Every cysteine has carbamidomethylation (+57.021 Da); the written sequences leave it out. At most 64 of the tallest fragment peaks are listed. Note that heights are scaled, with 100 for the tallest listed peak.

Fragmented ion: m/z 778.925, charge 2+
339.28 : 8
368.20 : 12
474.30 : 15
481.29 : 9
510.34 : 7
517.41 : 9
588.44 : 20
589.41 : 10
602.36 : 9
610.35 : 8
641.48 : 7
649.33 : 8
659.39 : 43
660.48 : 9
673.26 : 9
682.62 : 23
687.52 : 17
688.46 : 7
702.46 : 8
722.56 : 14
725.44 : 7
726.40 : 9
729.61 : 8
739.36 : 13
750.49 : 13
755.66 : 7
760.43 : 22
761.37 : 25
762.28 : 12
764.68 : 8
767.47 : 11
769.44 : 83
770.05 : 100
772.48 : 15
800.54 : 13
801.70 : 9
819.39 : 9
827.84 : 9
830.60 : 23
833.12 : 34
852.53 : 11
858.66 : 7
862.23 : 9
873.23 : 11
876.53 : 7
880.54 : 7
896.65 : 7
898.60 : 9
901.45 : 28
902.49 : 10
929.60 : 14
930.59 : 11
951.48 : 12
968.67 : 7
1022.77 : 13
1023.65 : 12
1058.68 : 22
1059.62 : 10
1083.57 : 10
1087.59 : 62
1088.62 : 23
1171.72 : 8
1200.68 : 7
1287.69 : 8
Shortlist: {"VGISIWELGQGLER": "high"}
Mods: none
Formula: C70H113N19O21
Explained intensity: 39%
Cleavages seen: 9 of 13
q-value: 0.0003
Neutral mass: 1555.835 Da
Order not shown by the fragments: G2-I3, G11-R14
Fragment assignments: b4-H2O 339.28, y4 474.30, y5 602.36, y6-H2O 641.48, y6 659.39, y6 isotope 660.48, y13++ 729.61, b7-H2O 767.47, p-H2O++ 770.05, y7 772.48, b8-H2O 880.54, b8 898.60, y8 901.45, y8 isotope 902.49, b10 1083.57, y9 1087.59, y9 isotope 1088.62, y10 1200.68, y11 1287.69

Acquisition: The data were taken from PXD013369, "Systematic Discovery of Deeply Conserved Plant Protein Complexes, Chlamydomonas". In terms of species, the sample is from Chlamydomonas reinhardtii. Sample conditions: run type: fraction series; material: whole cells; fraction: 50. The proteins had been digested by trypsin. The technique used to fragment the peptides was CID. Low-resolution MS/MS; allow 0.5 m/z on fragment masses.